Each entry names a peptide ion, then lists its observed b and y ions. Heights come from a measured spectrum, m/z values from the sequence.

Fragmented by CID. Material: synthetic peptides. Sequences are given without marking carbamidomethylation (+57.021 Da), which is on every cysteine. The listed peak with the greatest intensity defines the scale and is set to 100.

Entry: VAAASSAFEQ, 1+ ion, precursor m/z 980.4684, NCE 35
834.3992 [100.0] [b9]
810.3629 [50.6] [y8]
739.3257 [36.6] [y7]
705.3566 [25.6] [b8]
668.2886 [17.1] [y6]
558.2882 [10.9] [b7]
581.2566 [7.9] [y5]
487.2511 [4.2] [b6]
423.1874 [3.9] [y3]
494.2245 [2.0] [y4]
881.4000 [1.9] [y9]
400.2191 [1.7] [b5]
276.1190 [0.9] [y2]
313.1870 [0.3] [b4]

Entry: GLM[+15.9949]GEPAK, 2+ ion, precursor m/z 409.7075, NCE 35
501.2667 [100.0] [y5]
648.3021 [66.7] [y6]
324.6547 [65.9] [y6²⁺]
318.1482 [44.9] [b3]
381.1967 [42.7] [y7²⁺]
171.1128 [35.5] [b2]
672.3021 [33.8] [b7]
147.1128 [24.0] [y1]
315.2027 [17.1] [y3]
375.1697 [9.8] [b4]
504.2122 [8.6] [b5]
444.2453 [6.8] [y4]
601.2650 [3.8] [b6]
251.1370 [3.1] [y5²⁺]
218.1499 [2.9] [y2]

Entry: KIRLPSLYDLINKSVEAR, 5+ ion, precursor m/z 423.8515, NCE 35
458.7642 [100.0] [y8²⁺]
402.2221 [83.6] [y7²⁺]
600.3610 [62.5] [b10²⁺]
543.8190 [62.4] [b9²⁺]
306.1785 [19.9] [y8³⁺]
404.7738 [13.3] [b7²⁺]
515.3062 [11.8] [y9²⁺]
343.8732 [11.1] [y9³⁺]
362.8817 [6.9] [b9³⁺]
438.2711 [6.8] [b11³⁺]
486.3055 [6.5] [b8²⁺]
375.1987 [5.7] [y3]
400.5764 [4.5] [b10³⁺]
246.1561 [4.0] [y2]
572.8196 [3.6] [y10²⁺]
573.3210 [3.5] [y15³⁺]
382.2155 [2.9] [y10³⁺]
345.2007 [2.1] [y6²⁺]
561.2991 [2.0] [y5]
518.9837 [1.6] [b13³⁺]
268.4839 [1.6] [y7³⁺]
581.0172 [1.1] [b15³⁺]
175.1190 [1.1] [y1]
656.9030 [0.9] [b11²⁺]
474.2647 [0.6] [y12³⁺]
474.2671 [0.6] [y4]
436.5700 [0.6] [y11³⁺]
348.2318 [0.6] [b6²⁺]
398.2874 [0.5] [b3]
777.9719 [0.5] [b13²⁺]
713.9245 [0.4] [b12²⁺]
324.5394 [0.4] [b8³⁺]
188.1030 [0.4] [y3²⁺]
476.2854 [0.4] [b12³⁺]
689.3940 [0.3] [y6]
237.6372 [0.2] [y4²⁺]
821.4880 [0.2] [b14²⁺]
270.1850 [0.2] [b7³⁺]
242.1863 [0.2] [b2]
608.4243 [0.1] [b5]
281.1532 [0.1] [y5²⁺]
654.3513 [0.1] [y11²⁺]
230.4695 [0.1] [y6³⁺]
503.2754 [0.1] [y13³⁺]
232.4903 [0.1] [b6³⁺]
625.3547 [0.1] [y16³⁺]
803.4370 [0.1] [y7]
256.1894 [0.1] [b4²⁺]
511.3715 [0.1] [b4]
203.4796 [0.1] [b5³⁺]
133.4340 [0.1] [b3³⁺]
663.0493 [0.1] [y17³⁺]
123.5817 [0.1] [y2²⁺]
808.5403 [0.1] [b7]
1086.6306 [0.1] [b9]

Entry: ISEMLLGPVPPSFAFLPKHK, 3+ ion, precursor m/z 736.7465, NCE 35
761.4324 [100.0] [y14²⁺]
634.8611 [59.6] [y11²⁺]
817.9745 [36.9] [y15²⁺]
687.3746 [33.2] [b6]
574.2905 [10.2] [b5]
874.5165 [8.1] [y16²⁺]
461.2065 [7.0] [b4]
1268.7150 [5.0] [y11]
684.3953 [4.7] [y12²⁺]
509.3195 [4.7] [y4]
840.5090 [4.2] [y7]
940.0367 [3.6] [y17²⁺]
622.4035 [3.0] [y5]
769.4719 [2.9] [y6]
744.3961 [2.5] [b7]
494.2924 [2.3] [y8²⁺]
963.0339 [2.1] [b18²⁺]
841.4488 [2.0] [b8]
1031.5634 [2.0] [b19²⁺]
940.5172 [1.9] [b9]
987.5775 [1.8] [y8]
586.3348 [1.6] [y10²⁺]
284.1717 [1.4] [y2]
330.1660 [1.1] [b3]
385.2396 [1.0] [y6²⁺]
1134.6228 [0.9] [b11]
1074.6095 [0.8] [y9]
420.7581 [0.7] [y7²⁺]
1037.5699 [0.6] [b10]
1221.6548 [0.5] [b12]
1048.0741 [0.5] [y19²⁺]
1699.9127 [0.2] [b16]
255.1634 [0.2] [y4²⁺]
412.2667 [0.2] [y3]
1439.7603 [0.1] [b14]

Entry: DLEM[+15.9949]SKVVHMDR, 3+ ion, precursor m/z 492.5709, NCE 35
624.2972 [100.0] [y10²⁺]
486.2582 [68.2] [y8²⁺]
559.7759 [57.2] [y9²⁺]
558.2453 [32.5] [y4]
421.1864 [27.0] [y3]
528.2631 [26.3] [b9²⁺]
592.2283 [23.2] [b5]
279.6263 [22.1] [y4²⁺]
229.1183 [18.3] [b2]
651.2969 [14.9] [b11²⁺]
819.3917 [14.4] [b7]
657.3137 [9.1] [y5]
918.4601 [8.5] [b8]
175.1190 [7.7] [y1]
459.7337 [6.8] [b8²⁺]
378.6947 [6.6] [y6²⁺]
442.7422 [5.8] [y7²⁺]
329.1605 [5.3] [y5²⁺]
593.7834 [5.3] [b10²⁺]
358.1609 [5.2] [b3]
720.3232 [4.4] [b6]
756.3821 [4.2] [y6]
360.6653 [3.4] [b6²⁺]
290.1459 [3.0] [y2]
680.8392 [1.5] [y11²⁺]
211.0968 [0.9] [y3²⁺]
971.5091 [0.5] [y8]
1055.5190 [0.3] [b9]
884.4771 [0.1] [y7]

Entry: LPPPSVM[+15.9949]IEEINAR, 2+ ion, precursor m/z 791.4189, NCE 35
686.3505 [100.0] [y12²⁺]
734.8768 [69.7] [y13²⁺]
1371.6937 [30.7] [y12]
1274.6409 [6.3] [y11]
637.8241 [4.3] [y11²⁺]
738.3855 [4.2] [b7]
991.4877 [3.1] [y8]
851.4695 [2.8] [b8]
602.3256 [2.7] [y5]
473.2831 [2.3] [y4]
1109.5547 [1.8] [b10]
1177.5881 [1.6] [y10]
731.3682 [1.6] [y6]
980.5121 [1.6] [b9]
591.3501 [1.6] [b6]
844.4523 [1.3] [y7]
308.1969 [1.2] [b3]
1222.6388 [0.6] [b11]
589.2977 [0.5] [y10²⁺]
1090.5562 [0.5] [y9]
1336.6818 [0.5] [b12]
360.1990 [0.5] [y3]
405.2496 [0.3] [b4]
246.1561 [0.3] [y2]
496.2475 [0.3] [y8²⁺]
492.2816 [0.3] [b5]
1407.7189 [0.2] [b13]
1468.7465 [0.1] [y13]

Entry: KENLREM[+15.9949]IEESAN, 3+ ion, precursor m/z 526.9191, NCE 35
723.8483 [100.0] [b12²⁺]
688.3297 [8.8] [b11²⁺]
644.8137 [5.2] [b10²⁺]
515.7711 [4.8] [b8²⁺]
580.2924 [1.9] [b9²⁺]
809.3345 [1.8] [y7]
459.2291 [0.7] [b7²⁺]
661.3063 [0.6] [y11²⁺]
604.2848 [0.6] [y10²⁺]
204.0979 [0.5] [y2]
372.1878 [0.5] [b3]
485.2718 [0.5] [b4]
641.3729 [0.4] [b5]
291.1299 [0.4] [y3]
420.1725 [0.3] [y4]
549.2151 [0.2] [y5]
770.4155 [0.2] [b6]
662.2991 [0.2] [y6]
243.1396 [0.2] [b4²⁺]
258.1448 [0.1] [b2]
938.3771 [0.1] [y8]
917.4509 [0.1] [b7]
1094.4783 [0.1] [y9]
1030.5350 [0.1] [b8]
1207.5624 [0.1] [y10]
1159.5776 [0.1] [b9]

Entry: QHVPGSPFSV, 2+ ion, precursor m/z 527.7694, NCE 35
469.2299 [100.0] [b9²⁺]
690.3457 [71.4] [y7]
365.1932 [62.4] [b3]
449.2395 [54.7] [y4]
606.2994 [42.9] [b6]
850.4206 [37.9] [b8]
519.2674 [30.4] [b5]
205.1183 [24.1] [y2]
425.7140 [17.0] [b8²⁺]
266.1248 [10.5] [b2]
937.4526 [5.7] [b9]
352.1797 [5.5] [b7²⁺]
352.1867 [5.5] [y3]
789.4141 [3.5] [y8]
703.3522 [2.3] [b7]
593.2930 [2.0] [y6]
536.2715 [1.9] [y5]
462.2459 [1.9] [b4]
926.4730 [0.2] [y9]
260.1373 [0.1] [b5²⁺]

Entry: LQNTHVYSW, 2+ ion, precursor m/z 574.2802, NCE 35
856.4312 [100.0] [b7]
943.4632 [73.5] [b8]
292.1292 [68.7] [y2]
906.4105 [40.6] [y7]
205.0972 [36.9] [y1]
693.3679 [34.6] [b6]
455.1925 [18.1] [y3]
242.1499 [17.6] [b2]
472.2352 [15.5] [b8²⁺]
517.7382 [12.7] [y8²⁺]
594.2994 [11.2] [b5]
428.7192 [9.7] [b7²⁺]
554.2609 [7.7] [y4]
691.3198 [6.6] [y5]
792.3675 [4.9] [y6]
457.2405 [2.8] [b4]
356.1928 [1.9] [b3]
1034.4690 [1.8] [y8]
347.1876 [0.7] [b6²⁺]
346.1635 [0.4] [y5²⁺]

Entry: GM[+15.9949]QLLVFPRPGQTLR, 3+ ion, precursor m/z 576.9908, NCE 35
762.9541 [100.0] [y13²⁺]
536.3065 [79.2] [y9²⁺]
642.3828 [61.4] [y11²⁺]
585.8408 [50.5] [y10²⁺]
698.9248 [37.4] [y12²⁺]
559.2908 [30.7] [b5]
446.2068 [30.1] [b4]
462.7723 [17.8] [y8²⁺]
658.3593 [16.3] [b6]
333.1227 [8.0] [b3]
205.0641 [5.4] [b2]
805.4277 [5.3] [b7]
414.2459 [2.4] [y7²⁺]
671.3835 [2.4] [y6]
721.3846 [1.3] [b13²⁺]
517.3093 [0.9] [y4]
389.2507 [0.8] [y3]
288.2030 [0.7] [y2]
836.4718 [0.6] [y14²⁺]
336.1954 [0.6] [y6²⁺]
924.5374 [0.5] [y8]
606.8315 [0.5] [b11²⁺]
175.1190 [0.4] [y1]
670.8608 [0.3] [b12²⁺]
827.4846 [0.3] [y7]
902.4804 [0.2] [b8]
259.1583 [0.2] [y4²⁺]
578.3208 [0.2] [b10²⁺]
195.1290 [0.1] [y3²⁺]
1058.5815 [0.1] [b9]

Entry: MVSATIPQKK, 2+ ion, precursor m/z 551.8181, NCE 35
872.5200 [100.0] [y8]
500.3191 [67.3] [y4]
436.7636 [63.7] [y8²⁺]
714.4509 [35.4] [y6]
486.2979 [20.3] [y9²⁺]
613.4032 [17.6] [y5]
231.1162 [17.5] [b2]
785.4880 [16.9] [y7]
956.5234 [11.2] [b9]
318.1482 [6.8] [b3]
828.4284 [6.7] [b8]
490.2330 [6.1] [b5]
603.3171 [5.6] [b6]
971.5884 [5.3] [y9]
393.2476 [3.6] [y7²⁺]
478.7653 [3.1] [b9²⁺]
275.2078 [3.0] [y2]
389.1853 [2.7] [b4]
357.7291 [1.7] [y6²⁺]
403.2664 [1.3] [y3]
700.3698 [0.4] [b7]
307.2052 [0.4] [y5²⁺]

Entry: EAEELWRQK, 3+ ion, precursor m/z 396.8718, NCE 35
430.2429 [100.0] [y6²⁺]
309.1795 [63.1] [y4²⁺]
365.7216 [59.3] [y5²⁺]
494.7642 [48.1] [y7²⁺]
216.1399 [12.9] [y3²⁺]
431.2725 [10.8] [y3]
330.1296 [6.9] [b3]
530.2827 [2.3] [y8²⁺]
147.1128 [1.7] [y1]
275.1714 [1.5] [y2]
201.0870 [0.8] [b2]
617.3518 [0.5] [y4]
459.1722 [0.4] [b4]
572.2562 [0.2] [b5]
138.0893 [0.1] [y2²⁺]